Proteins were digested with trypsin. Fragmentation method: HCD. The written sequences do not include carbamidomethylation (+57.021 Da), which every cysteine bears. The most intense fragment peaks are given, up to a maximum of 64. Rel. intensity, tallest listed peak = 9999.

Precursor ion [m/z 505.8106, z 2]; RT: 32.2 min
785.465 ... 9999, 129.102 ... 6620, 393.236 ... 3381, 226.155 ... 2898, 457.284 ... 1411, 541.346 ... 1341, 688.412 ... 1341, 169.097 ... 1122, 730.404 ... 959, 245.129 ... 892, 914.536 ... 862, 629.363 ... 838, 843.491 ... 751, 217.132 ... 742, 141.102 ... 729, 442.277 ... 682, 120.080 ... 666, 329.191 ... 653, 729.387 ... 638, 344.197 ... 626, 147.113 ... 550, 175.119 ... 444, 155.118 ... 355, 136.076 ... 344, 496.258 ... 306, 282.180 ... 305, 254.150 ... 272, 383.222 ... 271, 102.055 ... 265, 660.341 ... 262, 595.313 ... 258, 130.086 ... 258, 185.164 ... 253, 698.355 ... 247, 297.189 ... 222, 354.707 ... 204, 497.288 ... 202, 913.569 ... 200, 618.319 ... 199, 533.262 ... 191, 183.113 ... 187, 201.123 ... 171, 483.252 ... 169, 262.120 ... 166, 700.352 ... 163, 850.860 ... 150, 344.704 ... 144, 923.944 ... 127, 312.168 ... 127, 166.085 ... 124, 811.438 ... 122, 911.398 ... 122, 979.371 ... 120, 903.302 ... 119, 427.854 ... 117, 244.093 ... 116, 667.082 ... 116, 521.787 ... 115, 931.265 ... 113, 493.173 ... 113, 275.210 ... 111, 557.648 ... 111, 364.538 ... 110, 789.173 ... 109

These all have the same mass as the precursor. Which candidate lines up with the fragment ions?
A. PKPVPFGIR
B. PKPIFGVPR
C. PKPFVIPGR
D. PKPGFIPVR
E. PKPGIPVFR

Pick C, PKPFVIPGR.

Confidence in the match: 99%
Annotated peaks:
y1 +R 175.119
y3 +PG 329.191
y4 +I 442.277
y5 +V 541.346
y6 +F 688.412
y7 +P 785.465
y7^2 393.236
y8 +K 913.569
y8^2 457.284
b2 +PK 226.155
y3-NH3 312.168
internal PF-CO 217.132
internal PF 245.129
internal PFV 344.197
immonium F 120.080